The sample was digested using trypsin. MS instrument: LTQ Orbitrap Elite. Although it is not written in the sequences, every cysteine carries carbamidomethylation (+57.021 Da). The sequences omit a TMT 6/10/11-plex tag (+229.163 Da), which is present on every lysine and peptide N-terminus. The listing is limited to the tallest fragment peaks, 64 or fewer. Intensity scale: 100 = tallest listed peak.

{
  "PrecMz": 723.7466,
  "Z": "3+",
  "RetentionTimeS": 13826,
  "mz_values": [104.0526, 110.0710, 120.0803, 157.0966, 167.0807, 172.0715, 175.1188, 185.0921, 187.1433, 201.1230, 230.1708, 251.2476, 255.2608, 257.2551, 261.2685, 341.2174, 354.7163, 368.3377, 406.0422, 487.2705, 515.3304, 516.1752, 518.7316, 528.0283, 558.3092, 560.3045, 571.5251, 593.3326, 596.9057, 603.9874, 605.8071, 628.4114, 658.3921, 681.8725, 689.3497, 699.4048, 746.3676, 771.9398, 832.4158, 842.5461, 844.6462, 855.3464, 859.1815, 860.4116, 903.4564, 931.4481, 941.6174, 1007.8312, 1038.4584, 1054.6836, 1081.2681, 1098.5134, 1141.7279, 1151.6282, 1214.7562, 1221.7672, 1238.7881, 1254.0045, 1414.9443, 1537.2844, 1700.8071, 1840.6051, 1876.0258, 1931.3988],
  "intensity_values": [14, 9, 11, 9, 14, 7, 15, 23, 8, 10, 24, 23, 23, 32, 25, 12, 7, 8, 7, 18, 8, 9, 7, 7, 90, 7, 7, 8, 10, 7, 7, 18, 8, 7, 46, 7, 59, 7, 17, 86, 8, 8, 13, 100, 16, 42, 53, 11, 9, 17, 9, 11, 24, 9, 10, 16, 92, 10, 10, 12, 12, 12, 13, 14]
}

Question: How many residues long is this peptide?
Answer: 19 residues in total.

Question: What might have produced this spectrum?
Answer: EGAAMGNAPSIVTILNLIR (confidence 99%)

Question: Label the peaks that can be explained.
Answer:
b7 860.41
y11 1238.79
b4 558.31
y7 842.55
b6 746.37
y8 941.62
b5 689.35
b8 931.45
y10 1141.73
intact tag 230.17
int PS 185.09
b3 487.27
y5 628.41
y9 1054.68
a7 832.42
y11-NH3 1221.77
a8 903.46
y1 175.12
imm. M 104.05
int PS-H2O 167.08
int ILN 341.22
b10-NH3 1098.51
int SI 201.12
int PS-CO 157.10
y4 515.33
int GN 172.07

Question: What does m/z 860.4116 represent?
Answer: m/z 860.4116 is b7: the first 7 residues (EGAAMGN), charge 1+.

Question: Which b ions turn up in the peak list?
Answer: b3, b4, b5, b6, b7 and b8.

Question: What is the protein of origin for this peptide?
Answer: EF-hand domain-containing protein (MGAL_10B074860, A0A8B6GHU1), residues 280 to 298.

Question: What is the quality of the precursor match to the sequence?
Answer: A theoretical m/z of 723.7469 puts the error at -0.5 ppm.